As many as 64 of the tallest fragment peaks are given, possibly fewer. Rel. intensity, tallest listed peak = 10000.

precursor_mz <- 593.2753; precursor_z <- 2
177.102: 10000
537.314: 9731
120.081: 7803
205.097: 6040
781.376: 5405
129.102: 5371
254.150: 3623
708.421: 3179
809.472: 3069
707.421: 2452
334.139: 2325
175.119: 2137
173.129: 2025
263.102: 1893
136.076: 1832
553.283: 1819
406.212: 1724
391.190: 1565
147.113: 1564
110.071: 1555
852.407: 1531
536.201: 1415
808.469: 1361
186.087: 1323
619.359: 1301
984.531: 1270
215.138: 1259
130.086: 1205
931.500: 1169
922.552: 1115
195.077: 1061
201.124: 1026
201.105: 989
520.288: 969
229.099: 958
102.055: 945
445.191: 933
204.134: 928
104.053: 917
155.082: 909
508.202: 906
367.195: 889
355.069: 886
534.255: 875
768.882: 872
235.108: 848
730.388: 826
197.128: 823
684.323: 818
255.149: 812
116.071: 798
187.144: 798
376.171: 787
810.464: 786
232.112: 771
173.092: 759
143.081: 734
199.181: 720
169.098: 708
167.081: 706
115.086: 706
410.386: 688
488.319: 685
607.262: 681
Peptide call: GFEAPMFC(+57.02)VK, firm
Mods: carbamidomethylation on C8
Molecular formula: C54H80N12O14S2
Mass error: +0.2 ppm
Intensity explained: 44%
Bonds covered: 7 of 9
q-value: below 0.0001
Precursor neutral mass: 1184.536 Da
Residues whose order the peaks leave open: G1-F2, C8-V9
What each peak is: 147.113 y1, 406.212 y3, 553.283 y4, 684.323 y5, 781.376 y6, 391.190 y6++, 852.407 y7, 205.097 b2, 334.139 b3, 129.102 y1-H2O, 130.086 y1-NH3, 177.102 a2, 376.171 int. PMF, 536.201 int. PMFC(+57.02), 102.055 imm(E), 104.053 imm(M), 120.081 imm(F)
Another precursor seems to contribute: FDLTGIPPAPR [z=2] - 175.119 y1, 263.102 b2, 534.255 b5, 537.314 y5, 707.421 y7, 808.469 y8

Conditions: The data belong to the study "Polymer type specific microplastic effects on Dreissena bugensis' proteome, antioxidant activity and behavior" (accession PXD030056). Organism(s): Dreissena rostriformis bugensis. Conditions of this sample: material: digestive gland. Cleaved with trypsin. Source instrument: Q Exactive HF-X.